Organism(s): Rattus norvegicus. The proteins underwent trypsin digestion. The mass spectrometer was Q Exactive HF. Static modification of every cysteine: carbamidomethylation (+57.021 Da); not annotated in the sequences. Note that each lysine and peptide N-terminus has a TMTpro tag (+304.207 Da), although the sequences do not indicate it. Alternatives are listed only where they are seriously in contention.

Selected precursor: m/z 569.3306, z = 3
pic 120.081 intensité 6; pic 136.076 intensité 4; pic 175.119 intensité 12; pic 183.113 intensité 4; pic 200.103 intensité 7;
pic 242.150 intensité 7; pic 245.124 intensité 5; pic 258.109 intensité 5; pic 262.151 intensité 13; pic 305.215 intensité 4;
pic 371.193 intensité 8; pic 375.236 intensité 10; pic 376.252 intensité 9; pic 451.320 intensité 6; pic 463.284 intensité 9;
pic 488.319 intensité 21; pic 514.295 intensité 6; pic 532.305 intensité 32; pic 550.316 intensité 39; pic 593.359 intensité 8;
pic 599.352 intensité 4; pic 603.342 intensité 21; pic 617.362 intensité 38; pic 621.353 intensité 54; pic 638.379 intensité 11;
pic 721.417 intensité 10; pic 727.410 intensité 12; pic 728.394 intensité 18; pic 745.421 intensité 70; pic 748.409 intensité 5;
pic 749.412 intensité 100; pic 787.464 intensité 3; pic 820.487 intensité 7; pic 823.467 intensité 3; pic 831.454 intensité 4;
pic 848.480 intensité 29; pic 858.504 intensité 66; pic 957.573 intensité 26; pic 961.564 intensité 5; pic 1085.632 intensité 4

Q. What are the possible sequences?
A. ASSAQVLQELLSR, 99%

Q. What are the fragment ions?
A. 175.119 [y1], 200.103 [AQ internal], 242.150 [LQ internal], 245.124 [y2-NH3], 258.109 [QE internal], 262.151 [y2], 305.215 [intact tag], 371.193 [LQE internal], 375.236 [y3], 376.252 [b1], 463.284 [b2], 488.319 [y4], 532.305 [b3-H2O], 550.316 [b3], 593.359 [a4], 599.352 [y5-H2O], 603.342 [b4-H2O], 617.362 [y5], 621.353 [b4], 721.417 [a5], 727.410 [y6-H2O], 728.394 [y6-NH3], 745.421 [y6], 749.412 [b5], 820.487 [a6], 831.454 [b6-NH3], 848.480 [b6], 858.504 [y7], 957.573 [y8], 961.564 [b7], 1085.632 [y9]

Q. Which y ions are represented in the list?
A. y1, y2, y3, y4, y5, y6, y7, y8 and y9.